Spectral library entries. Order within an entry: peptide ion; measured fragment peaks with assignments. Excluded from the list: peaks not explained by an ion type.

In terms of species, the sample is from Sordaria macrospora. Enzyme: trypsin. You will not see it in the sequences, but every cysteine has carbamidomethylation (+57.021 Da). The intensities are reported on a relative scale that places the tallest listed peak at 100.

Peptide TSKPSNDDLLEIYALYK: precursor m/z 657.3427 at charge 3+
147.112 [11.68] <y(1)>
161.092 [3.63] <a(2)>
185.128 [1.90] <internal AL>
189.086 [2.67] <b(2)>
215.139 [23.93] <internal LE-CO>
216.134 [5.21] <internal SK>
235.107 [9.65] <internal YA>
243.134 [21.22] <internal LE>
249.160 [4.91] <internal IY-CO>
277.153 [7.16] <internal IY>
310.175 [35.57] <y(2)>
317.181 [2.99] <b(3)>
329.182 [2.09] <y(5)++>
348.191 [30.27] <internal IYA>
356.217 [3.82] <internal LLE>
388.185 [6.45] <internal EIY-H2O>
406.194 [3.49] <internal EIY>
414.162 [13.90] <internal PSND>
423.257 [26.39] <y(3)>
477.234 [20.76] <internal EIYA>
494.298 [25.49] <y(4)>
511.253 [4.59] <internal YALY>
529.187 [32.32] <internal PSNDD>
642.271 [7.39] <internal PSNDDL>
730.335 [4.88] <b(7)>
845.362 [99.85] <b(8)>
899.484 [100.00] <y(7)>
930.445 [16.86] <a(9)>
940.427 [16.17] <b(9)-H2O>
958.445 [55.52] <b(9)>
1012.570 [53.96] <y(8)>
Confidence in the match: high

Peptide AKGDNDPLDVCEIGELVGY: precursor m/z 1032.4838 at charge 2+
171.111 [7.48] <internal IG>
182.081 [27.86] <y(1)>
185.165 [22.78] <internal LV-CO>
187.071 [28.78] <internal GE>
200.139 [10.52] <b(2)>
213.160 [35.50] <internal LV>
239.103 [37.43] <y(2)>
243.133 [15.83] <internal EI>
290.079 [46.56] <internal CE>
300.154 [81.69] <internal EIG>
326.171 [38.67] <internal DPL>
338.171 [30.54] <y(3)>
389.145 [13.00] <internal VCE>
399.224 [27.05] <internal GELV>
403.164 [34.69] <internal CEI>
413.240 [7.70] <internal IGEL>
415.188 [8.14] <internal KGDN>
486.232 [7.51] <b(5)>
601.257 [83.69] <b(6)>
657.781 [29.27] <b(12)++>
714.316 [44.38] <b(13)++>
734.328 [13.92] <b(14)-NH3++>
742.831 [24.29] <b(14)++>
807.363 [50.78] <b(15)++>
811.385 [38.82] <b(8)>
863.888 [17.60] <b(16)++>
926.412 [71.39] <b(9)>
1025.496 [100.00] <b(10)>
1185.511 [11.51] <b(11)>
1314.551 [87.06] <b(12)>
1427.641 [61.23] <b(13)>
1484.649 [14.32] <b(14)>
1613.693 [42.92] <b(15)>
1726.760 [30.79] <b(16)>
Confidence in the match: high